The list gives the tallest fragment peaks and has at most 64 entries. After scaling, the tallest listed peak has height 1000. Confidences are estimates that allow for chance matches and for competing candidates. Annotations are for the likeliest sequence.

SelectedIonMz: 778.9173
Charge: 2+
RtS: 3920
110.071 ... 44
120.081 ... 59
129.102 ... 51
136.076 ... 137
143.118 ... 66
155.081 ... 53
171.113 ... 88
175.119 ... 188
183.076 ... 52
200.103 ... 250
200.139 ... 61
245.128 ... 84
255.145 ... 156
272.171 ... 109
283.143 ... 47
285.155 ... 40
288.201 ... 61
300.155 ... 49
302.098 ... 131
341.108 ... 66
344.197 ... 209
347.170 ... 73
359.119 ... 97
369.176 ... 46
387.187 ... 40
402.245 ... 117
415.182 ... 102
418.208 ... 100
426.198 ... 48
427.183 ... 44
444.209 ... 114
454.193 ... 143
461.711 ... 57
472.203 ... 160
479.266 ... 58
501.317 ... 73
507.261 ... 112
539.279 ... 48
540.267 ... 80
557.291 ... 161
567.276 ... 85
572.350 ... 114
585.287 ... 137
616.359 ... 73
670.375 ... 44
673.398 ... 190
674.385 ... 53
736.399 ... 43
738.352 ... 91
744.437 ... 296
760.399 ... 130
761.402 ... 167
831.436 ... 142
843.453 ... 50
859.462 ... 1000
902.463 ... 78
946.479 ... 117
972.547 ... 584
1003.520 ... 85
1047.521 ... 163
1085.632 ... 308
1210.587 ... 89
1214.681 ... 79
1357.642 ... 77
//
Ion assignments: 175.12 is y(1); 288.20 is y(2); 402.25 is y(3); 501.32 is y(4); 572.35 is y(5); 673.40 is y(6); 744.44 is y(7); 859.46 is y(8); 972.55 is y(9); 1085.63 is y(10); 1214.68 is y(11); 171.11 is b(2); 472.20 is b(5); 585.29 is b(6); 454.19 is b(5)-H2O; 567.28 is b(6)-H2O; 143.12 is a(2); 444.21 is a(5); 557.29 is a(6); 285.16 is internal AVN; 300.16 is internal GEL; 302.10 is internal N[Deamidated]GE; 359.12 is internal GN[Deamidated]GE; 415.18 is internal N[Deamidated]GEL
Rank 1: LGN[Deamidated]GELIDATAVNIR
How sure: 85%
Other candidates: something unlisted [15%]
Modifications: deamidation on N3
Formula: C66H113N19O24
Calculated mass: 1555.8206 Da
Share of listed intensity explained: 56%
Bonds covered: 12 of 14
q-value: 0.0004
Precursor neutral mass: 1555.820 Da

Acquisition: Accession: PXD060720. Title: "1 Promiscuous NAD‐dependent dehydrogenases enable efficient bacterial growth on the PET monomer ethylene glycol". Sample origin: Paracoccus denitrificans SD1. The proteins underwent trypsin digestion. Spectra from Orbitrap Exploris 480, fragmentation method HCD.